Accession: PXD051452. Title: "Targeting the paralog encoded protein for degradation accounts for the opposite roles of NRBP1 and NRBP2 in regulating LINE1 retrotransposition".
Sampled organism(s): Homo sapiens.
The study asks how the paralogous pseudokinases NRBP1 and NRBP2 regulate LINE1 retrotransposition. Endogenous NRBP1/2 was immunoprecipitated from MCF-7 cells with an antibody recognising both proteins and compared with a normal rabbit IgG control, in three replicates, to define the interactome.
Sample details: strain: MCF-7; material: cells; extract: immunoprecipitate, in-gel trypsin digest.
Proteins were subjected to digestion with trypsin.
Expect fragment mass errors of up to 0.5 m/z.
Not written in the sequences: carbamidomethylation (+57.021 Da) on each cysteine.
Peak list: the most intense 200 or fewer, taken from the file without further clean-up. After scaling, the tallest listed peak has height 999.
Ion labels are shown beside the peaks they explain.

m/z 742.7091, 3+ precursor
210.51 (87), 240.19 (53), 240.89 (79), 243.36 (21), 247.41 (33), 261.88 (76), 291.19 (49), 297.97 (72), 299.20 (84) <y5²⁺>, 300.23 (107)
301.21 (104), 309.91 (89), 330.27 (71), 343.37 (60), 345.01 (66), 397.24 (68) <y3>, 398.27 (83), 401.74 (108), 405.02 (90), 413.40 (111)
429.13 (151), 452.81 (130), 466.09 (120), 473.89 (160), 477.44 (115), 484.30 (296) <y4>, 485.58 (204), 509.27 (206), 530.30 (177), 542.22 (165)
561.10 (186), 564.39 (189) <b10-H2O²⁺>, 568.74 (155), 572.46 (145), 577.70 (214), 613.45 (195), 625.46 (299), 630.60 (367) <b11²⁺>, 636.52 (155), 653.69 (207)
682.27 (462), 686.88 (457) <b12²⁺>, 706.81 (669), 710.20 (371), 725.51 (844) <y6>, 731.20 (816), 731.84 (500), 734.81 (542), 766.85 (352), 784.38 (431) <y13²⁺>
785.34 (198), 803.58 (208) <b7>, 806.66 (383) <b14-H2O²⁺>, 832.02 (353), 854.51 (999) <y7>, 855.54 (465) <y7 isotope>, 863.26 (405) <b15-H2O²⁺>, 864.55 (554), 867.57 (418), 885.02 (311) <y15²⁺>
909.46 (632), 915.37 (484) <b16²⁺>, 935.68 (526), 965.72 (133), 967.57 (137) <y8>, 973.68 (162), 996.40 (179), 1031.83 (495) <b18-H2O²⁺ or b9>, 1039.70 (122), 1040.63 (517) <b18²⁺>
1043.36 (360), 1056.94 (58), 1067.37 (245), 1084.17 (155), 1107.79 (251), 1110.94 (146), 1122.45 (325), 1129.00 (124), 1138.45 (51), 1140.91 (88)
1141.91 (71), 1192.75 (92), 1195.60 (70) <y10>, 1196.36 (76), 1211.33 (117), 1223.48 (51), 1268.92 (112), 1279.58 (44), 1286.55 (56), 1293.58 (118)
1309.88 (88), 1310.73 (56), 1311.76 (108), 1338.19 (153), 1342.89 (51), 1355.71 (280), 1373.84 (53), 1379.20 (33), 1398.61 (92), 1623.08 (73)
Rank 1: SKELTTE[Methyl]IDNNIEQISSYK (prob. 80%); else SKE[Methyl]LTTEIDNNIEQISSYK (prob. 5%)
These differ only in where the modification sits.
From protein: Keratin, type I cytoskeletal 10 (KRT10, P13645); Neutral mass: 2225.105 Da